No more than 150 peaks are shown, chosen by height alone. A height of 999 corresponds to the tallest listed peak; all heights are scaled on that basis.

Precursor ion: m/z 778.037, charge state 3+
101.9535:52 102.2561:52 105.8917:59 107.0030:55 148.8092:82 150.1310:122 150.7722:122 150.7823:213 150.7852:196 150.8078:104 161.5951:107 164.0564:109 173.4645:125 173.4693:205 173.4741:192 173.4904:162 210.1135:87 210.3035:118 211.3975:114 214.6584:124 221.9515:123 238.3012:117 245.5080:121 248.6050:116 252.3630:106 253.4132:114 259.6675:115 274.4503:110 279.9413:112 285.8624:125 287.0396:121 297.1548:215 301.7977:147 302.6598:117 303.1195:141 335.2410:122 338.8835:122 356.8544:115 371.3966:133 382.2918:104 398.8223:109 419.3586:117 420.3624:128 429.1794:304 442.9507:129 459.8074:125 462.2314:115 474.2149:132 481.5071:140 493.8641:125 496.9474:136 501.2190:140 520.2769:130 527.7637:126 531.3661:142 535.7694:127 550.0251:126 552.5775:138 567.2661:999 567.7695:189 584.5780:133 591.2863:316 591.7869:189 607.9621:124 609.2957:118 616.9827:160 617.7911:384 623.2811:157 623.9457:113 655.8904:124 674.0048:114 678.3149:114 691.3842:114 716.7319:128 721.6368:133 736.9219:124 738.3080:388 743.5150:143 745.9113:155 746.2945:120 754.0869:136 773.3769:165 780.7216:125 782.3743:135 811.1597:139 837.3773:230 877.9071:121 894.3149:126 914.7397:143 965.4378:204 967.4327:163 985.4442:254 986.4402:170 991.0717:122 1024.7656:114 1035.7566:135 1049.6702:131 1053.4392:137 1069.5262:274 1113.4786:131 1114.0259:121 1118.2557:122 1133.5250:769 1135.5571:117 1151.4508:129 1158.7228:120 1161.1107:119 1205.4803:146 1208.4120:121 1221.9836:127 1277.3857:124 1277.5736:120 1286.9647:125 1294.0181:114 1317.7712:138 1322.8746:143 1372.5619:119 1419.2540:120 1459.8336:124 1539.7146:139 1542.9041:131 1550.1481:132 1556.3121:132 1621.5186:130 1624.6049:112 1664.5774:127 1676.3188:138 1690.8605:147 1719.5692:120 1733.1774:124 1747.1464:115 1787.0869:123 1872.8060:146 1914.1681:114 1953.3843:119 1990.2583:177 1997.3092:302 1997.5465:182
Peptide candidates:
  QIGM[+15.9949]FSFTGLTPAQVDNM[+15.9949]TNK | 0.90
Mods: oxidation on M4 and oxidation on M18
Monoisotopic mass: 2331.0875 Da
Protein's organism: Chlamydomonas reinhardtii
Measured neutral mass: 2331.089 Da
Residues whose order the peaks leave open: Q1-G9, P12-A13, N17-K21
Annotation:
297.1548	int. PAQ
429.1794	b4-NH3
474.2149	y8-H2O++
567.2661	y10++
567.7695	y10++ M+1
617.7911	y11++
623.2811	y5
738.3080	y6
773.3769	y7-CH4SO
837.3773	y7
965.4378	y8
967.4327	b9-H2O
985.4442	b9
986.4402	b9 M+1
1069.5262	y10-CH4SO
1133.5250	y10

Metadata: Sample source (organism): Chlamydomonas reinhardtii. Recorded for this sample: material: soluble secretome of mating gametes; extract: SDS-PAGE gel slice, tryptic digest. The sample was digested using trypsin. Instrument: Orbitrap Fusion.